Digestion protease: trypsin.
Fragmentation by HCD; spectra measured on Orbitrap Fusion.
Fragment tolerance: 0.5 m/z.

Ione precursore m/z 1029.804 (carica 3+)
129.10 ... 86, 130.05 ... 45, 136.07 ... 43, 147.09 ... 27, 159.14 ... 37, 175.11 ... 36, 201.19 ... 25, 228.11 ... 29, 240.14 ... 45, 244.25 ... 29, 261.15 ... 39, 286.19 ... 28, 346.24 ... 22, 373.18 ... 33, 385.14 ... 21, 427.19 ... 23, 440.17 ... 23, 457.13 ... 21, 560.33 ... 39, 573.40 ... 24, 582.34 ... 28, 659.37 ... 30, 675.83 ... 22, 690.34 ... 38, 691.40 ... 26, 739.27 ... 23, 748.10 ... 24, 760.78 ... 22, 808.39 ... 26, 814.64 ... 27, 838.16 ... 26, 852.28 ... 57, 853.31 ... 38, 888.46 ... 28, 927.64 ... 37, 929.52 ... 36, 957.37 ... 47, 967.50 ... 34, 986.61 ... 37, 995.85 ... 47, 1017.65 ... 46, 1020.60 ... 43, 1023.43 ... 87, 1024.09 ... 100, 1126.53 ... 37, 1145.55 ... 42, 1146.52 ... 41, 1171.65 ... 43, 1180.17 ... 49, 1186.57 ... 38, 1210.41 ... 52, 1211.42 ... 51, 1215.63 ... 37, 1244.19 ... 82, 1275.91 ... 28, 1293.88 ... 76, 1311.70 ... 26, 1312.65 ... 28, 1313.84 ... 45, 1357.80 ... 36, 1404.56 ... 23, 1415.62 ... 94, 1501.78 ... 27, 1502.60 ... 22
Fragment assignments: 147.09 y1 +K; 261.15 y3 +GG; 852.28 y8; 1210.41 y12; 1311.70 y13 +T; 1244.19 y23++; 1293.88 y24++ +V; 1357.80 y26++ +GA; 1415.62 y27++ +D; 986.61 y28+++ +K; 373.18 b3 +EKD; 929.52 b9; 814.64 b15++; 888.46 b16++ +F; 1275.91 b24++; 129.10 y1-H2O; 582.34 b6-H2O; 1404.56 b26-H2O++; 967.50 b18++ or y9; 1023.43 p-H2O+++; 853.31 y8 M+1
Putative peptide: EKDGAVEAEDRVTIDFTGSVDGEEFEGGK picked at isotope +1 (0.30) or none of these (0.70)
Measured neutral mass: 3086.390 Da (M+1 peak)